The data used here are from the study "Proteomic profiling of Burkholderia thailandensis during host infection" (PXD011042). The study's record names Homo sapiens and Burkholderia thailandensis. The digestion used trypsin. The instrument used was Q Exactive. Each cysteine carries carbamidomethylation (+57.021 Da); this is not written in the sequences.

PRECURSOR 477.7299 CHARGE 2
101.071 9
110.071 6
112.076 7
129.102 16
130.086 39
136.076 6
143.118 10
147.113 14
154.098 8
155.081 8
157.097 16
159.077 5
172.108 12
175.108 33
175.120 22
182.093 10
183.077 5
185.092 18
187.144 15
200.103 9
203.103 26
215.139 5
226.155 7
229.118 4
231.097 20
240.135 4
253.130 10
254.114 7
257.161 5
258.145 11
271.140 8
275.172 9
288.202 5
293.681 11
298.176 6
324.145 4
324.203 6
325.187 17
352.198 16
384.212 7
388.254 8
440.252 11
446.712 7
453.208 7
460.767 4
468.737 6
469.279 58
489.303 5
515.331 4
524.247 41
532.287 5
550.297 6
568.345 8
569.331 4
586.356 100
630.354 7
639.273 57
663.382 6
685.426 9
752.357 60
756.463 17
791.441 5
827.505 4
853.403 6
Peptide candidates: {"TTLDAYDR": "99%"}
PTMs: none | Chemical formula: C40H63N11O16 | Mass error: -0.2 ppm | Bond coverage: 6 of 7 | Protein: Methyltransferase domain protein (C7S16_2679, A0AAW9D2D9) | Taxon: Burkholderia thailandensis | Precursor neutral mass: 953.445 Da | Order taken from the database: Y6-D7
Annotated peaks: 175.12 y1; 453.21 y3; 524.25 y4; 639.27 y5; 752.36 y6; 853.40 y7; 203.10 b2; 254.11 y4-NH3^2; 185.09 b2-H2O; 298.18 b3-H2O; 175.11 a2; 136.08 imm Y